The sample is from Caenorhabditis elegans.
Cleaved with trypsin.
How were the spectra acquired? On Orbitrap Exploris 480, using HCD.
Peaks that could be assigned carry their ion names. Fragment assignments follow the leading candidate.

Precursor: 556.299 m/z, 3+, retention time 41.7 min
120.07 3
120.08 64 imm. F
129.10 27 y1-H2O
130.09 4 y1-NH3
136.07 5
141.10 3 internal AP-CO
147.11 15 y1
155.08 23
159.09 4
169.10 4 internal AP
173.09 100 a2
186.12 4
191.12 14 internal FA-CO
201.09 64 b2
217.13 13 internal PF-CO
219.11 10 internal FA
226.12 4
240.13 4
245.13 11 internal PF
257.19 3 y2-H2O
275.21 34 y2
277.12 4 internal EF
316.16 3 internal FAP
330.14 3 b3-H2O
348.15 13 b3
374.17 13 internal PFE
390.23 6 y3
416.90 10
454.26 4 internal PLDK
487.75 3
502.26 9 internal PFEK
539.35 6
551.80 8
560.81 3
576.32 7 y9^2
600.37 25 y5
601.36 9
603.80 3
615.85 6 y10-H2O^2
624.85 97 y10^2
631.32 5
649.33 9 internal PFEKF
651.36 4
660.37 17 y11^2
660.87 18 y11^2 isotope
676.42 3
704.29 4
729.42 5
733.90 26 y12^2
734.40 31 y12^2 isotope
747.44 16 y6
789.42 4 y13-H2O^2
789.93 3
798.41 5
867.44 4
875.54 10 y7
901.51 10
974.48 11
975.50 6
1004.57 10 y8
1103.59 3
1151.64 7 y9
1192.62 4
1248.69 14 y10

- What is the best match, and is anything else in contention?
  AEFAPFEKFPLDKK
Estimated confidence: 99%

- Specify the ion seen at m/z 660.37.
  m/z 660.37 = y11^2; the last 11 residues (APFEKFPLDKK), charge 2+.

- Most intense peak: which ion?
  mz=173.09; ion=a2; description=the first 2 residues (AE), charge 1+, minus CO

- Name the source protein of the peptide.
  Vitellogenin-1 (vit-1, P55155), residues 319 to 332 (shared; other genes: 1).